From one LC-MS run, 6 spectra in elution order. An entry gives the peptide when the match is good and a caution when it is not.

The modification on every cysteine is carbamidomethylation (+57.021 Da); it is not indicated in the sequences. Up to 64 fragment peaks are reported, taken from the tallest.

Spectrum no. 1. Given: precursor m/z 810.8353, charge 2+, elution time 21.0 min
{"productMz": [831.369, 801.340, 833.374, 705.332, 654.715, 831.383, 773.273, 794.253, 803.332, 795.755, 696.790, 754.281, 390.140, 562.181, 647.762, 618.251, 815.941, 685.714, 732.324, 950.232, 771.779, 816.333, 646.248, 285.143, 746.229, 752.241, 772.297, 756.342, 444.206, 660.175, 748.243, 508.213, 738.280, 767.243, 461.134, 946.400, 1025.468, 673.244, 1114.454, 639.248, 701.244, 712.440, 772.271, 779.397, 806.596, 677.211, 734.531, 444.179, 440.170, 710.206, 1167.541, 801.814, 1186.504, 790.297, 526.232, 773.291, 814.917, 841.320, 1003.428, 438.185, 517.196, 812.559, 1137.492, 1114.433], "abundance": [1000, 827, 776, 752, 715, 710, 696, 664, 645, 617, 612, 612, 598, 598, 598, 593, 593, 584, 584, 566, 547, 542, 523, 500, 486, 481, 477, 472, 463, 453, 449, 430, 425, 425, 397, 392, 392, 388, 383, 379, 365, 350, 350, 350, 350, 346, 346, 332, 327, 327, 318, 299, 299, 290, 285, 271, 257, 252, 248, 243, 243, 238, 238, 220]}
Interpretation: IDTCQGDS(-h2o)GGPLMCK [40%]
Peak labels:
- y3, 438.19
- b5, 618.25
- y12^2, 646.25
- y13^2, 696.79
- y6, 705.33
- b7-H2O, 772.30
- b7-NH3, 773.27
- b7, 790.30
- y8, 831.38
- b8-H2O, 841.32
- y9, 946.40
- y10, 1003.43
- y11-NH3, 1114.45

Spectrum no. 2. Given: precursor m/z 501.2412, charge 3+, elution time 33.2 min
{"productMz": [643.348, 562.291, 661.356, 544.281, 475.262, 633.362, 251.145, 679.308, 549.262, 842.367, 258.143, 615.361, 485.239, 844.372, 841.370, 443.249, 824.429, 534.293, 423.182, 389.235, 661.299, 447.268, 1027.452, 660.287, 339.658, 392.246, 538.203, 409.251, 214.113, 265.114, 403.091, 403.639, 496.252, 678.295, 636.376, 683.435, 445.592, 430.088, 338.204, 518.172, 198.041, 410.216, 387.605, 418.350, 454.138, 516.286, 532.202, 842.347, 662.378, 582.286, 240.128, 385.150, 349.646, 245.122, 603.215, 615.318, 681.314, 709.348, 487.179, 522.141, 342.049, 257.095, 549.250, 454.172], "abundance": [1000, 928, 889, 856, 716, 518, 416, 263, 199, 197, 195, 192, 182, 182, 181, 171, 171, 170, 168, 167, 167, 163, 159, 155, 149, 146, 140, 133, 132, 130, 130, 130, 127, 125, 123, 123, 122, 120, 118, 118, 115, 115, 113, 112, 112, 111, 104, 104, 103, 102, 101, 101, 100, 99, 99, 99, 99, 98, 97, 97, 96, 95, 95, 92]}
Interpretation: (pyro)-EILHSVYECIEK [75%]
Peak labels:
- y2-H2O, 258.14
- b3, 338.20
- y5^2, 339.66
- y3, 389.24
- a4, 447.27
- b4, 475.26
- ECIE internal, 532.20
- b5-H2O, 544.28
- y4, 549.26
- b5, 562.29
- a6, 633.36
- b6-H2O, 643.35
- y5-H2O, 660.29
- b6, 661.36
- y5, 678.30
- b7, 824.43
- y6, 841.37
- y8, 1027.45

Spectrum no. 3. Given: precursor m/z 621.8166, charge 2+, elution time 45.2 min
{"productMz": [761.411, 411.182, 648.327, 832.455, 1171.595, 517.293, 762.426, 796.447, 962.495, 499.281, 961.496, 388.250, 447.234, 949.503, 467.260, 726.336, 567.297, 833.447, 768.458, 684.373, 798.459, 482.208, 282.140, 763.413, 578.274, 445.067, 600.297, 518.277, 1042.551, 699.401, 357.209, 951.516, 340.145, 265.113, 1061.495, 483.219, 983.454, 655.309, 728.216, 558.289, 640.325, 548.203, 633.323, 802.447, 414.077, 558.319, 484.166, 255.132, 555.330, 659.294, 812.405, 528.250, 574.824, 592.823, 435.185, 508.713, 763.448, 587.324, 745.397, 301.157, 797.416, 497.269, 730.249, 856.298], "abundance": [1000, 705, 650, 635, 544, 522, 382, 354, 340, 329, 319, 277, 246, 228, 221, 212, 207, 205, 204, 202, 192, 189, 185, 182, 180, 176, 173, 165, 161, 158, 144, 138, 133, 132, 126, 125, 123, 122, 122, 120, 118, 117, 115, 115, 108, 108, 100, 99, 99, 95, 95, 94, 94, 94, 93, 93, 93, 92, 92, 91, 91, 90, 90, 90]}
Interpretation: AE(-h2o)VEAIMEQLK [65%]
Peak labels:
- b3, 282.14
- E(-h2o)VE internal, 340.15
- y3, 388.25
- b4, 411.18
- y4-H2O, 499.28
- y4, 517.29
- y5, 648.33
- b7, 726.34
- y6, 761.41
- y7, 832.46
- y8, 961.50
- y8 isotope, 962.50
- b9, 983.45
- y9-H2O, 1042.55
- y10, 1171.60

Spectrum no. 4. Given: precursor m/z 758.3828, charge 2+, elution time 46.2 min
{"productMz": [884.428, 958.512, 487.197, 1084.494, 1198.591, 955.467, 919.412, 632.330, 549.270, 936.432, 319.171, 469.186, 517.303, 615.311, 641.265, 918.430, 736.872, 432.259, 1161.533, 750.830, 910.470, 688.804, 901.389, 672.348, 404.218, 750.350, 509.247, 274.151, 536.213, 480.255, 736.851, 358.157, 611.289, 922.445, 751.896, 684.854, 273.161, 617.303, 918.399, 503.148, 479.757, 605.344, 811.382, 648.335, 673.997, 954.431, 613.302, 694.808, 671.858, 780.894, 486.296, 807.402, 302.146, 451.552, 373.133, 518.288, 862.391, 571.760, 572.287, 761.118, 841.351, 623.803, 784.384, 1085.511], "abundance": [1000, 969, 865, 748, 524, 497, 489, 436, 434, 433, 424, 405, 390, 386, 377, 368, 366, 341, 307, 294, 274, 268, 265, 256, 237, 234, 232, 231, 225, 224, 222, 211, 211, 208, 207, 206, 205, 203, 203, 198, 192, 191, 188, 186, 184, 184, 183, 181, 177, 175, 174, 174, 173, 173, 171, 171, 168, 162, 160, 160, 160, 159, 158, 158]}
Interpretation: FK(carb)LEAPDADELPK [90%]
PTMs: carbamylation on K2
Molecular formula: C68H106N16O23
Monoisotopic mass: 1514.7617 Da
Residues whose order the peaks leave open: P6-D7, A8-D9, E10-K13
Peak labels:
- b2-NH3, 302.15
- b2, 319.17
- DEL internal, 358.16
- b3, 432.26
- y4, 486.30
- b10-NH3^2, 571.76
- b5-NH3, 615.31
- b5, 632.33
- y6, 672.35
- y12^2, 684.85
- y8, 884.43
- y9, 955.47
- y10, 1084.49

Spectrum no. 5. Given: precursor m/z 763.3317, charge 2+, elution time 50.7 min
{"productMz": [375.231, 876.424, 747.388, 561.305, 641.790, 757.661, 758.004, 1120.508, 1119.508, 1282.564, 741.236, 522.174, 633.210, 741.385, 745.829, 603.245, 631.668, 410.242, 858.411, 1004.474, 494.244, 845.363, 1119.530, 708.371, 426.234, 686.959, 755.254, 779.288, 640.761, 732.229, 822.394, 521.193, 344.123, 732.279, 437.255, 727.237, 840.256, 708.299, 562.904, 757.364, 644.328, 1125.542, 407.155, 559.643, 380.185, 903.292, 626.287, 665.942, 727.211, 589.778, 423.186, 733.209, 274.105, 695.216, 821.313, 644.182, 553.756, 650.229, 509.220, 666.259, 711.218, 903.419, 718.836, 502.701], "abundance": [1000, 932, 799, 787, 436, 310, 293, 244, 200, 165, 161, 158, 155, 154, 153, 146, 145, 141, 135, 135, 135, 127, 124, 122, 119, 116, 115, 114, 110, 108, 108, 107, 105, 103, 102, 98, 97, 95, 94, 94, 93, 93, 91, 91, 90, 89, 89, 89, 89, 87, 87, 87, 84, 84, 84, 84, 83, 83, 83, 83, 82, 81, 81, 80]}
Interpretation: ENYN(deam)QEWWSLR [90%]; alternatively ENYNQ(deam)EWWSLR [5%]
PTMs: deamidation on N4
Molecular formula: C69H92N18O22
Monoisotopic mass: 1524.6634 Da
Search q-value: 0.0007
Residues whose order the peaks leave open: E1-N2, S9-R11
Peak labels (first sequence):
- y3, 375.23
- b3, 407.16
- y7-NH3^2, 494.24
- NYN(deam)Q internal, 521.19
- b4, 522.17
- y4, 561.31
- b5-NH3, 633.21
- y9^2, 641.79
- b5, 650.23
- y5, 747.39
- b6, 779.29
- y6-H2O, 858.41
- y6, 876.42
- y7, 1004.47
- y8, 1119.53
- y9, 1282.56

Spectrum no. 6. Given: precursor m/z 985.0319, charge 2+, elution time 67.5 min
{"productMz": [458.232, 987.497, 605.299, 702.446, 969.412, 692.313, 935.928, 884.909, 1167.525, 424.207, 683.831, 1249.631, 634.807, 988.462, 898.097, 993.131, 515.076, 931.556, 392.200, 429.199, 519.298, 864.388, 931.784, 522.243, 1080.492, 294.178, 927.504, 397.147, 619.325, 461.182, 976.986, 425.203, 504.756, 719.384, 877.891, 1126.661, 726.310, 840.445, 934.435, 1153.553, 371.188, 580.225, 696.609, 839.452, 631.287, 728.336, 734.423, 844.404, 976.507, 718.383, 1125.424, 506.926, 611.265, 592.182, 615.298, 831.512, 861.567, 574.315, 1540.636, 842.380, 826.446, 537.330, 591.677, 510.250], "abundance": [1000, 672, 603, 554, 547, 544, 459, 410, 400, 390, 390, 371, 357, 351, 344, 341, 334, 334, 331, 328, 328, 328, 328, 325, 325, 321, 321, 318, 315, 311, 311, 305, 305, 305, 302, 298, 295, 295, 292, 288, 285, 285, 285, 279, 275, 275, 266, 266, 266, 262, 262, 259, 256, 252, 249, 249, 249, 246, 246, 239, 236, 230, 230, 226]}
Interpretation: PPSVFSEVPQAQPVLVFK [25%]
Peak labels:
- y2, 294.18
- y6, 702.45
- y17-H2O^2, 927.50
- y10, 1126.66
- b12-H2O, 1249.63

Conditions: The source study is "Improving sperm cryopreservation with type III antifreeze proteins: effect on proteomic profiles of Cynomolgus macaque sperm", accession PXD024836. Experimental condition: organism: Macaca fascicularis; material: sperm. The peptides result from digestion with trypsin. MS used: timsTOF Pro.